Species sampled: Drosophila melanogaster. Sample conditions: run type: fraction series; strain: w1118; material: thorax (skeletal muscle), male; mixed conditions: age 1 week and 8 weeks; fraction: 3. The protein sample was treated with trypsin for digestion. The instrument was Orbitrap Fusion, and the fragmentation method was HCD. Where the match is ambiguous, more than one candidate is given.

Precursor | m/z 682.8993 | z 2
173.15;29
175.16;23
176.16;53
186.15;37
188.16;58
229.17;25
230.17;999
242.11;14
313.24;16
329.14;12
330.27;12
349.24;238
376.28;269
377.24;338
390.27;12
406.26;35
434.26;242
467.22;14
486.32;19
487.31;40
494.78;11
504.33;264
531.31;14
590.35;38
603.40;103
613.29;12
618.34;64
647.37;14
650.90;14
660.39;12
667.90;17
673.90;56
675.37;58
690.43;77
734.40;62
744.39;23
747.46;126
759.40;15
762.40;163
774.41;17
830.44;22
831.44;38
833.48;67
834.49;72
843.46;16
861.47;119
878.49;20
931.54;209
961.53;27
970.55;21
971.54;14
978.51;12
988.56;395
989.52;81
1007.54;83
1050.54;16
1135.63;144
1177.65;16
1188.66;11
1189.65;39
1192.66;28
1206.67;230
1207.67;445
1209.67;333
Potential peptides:
1. [TMT6plex]-FGPSGSVQK[TMT6plex]: 0.99
PTMs: a TMT 6/10/11-plex tag on the N-terminus and a TMT 6/10/11-plex tag on K9
Precursor mass error: -1.8 ppm
Bonds covered: 8 of 8
Protein: Innexin inx3 (Inx3, Q9VAS7)
Residues: 249-257
Organism: Drosophila melanogaster
Observed mass: 1363.784 Da
Order taken from the database: none
Fragment matches:
ion	m/z
intact tag	230.17
int. GPS	242.11
int. PSGS	329.14
a1	349.24
y1	376.28
b1	377.24
a2	406.26
b2	434.26
y2-H2O	486.32
y2-NH3	487.31
y8++	494.78
y2	504.33
b3	531.31
a4	590.35
y3	603.40
b4	618.34
a5	647.37
precursor-H2O++	673.90
b5	675.37
y4	690.43
a6	734.40
b6-H2O	744.39
y5	747.46
b6	762.40
a7	833.48
y6	834.49
b7-H2O	843.46
b7	861.47
y7	931.54
a8	961.53
y8-H2O	970.55
y8-NH3	971.54
y8	988.56
b8	989.52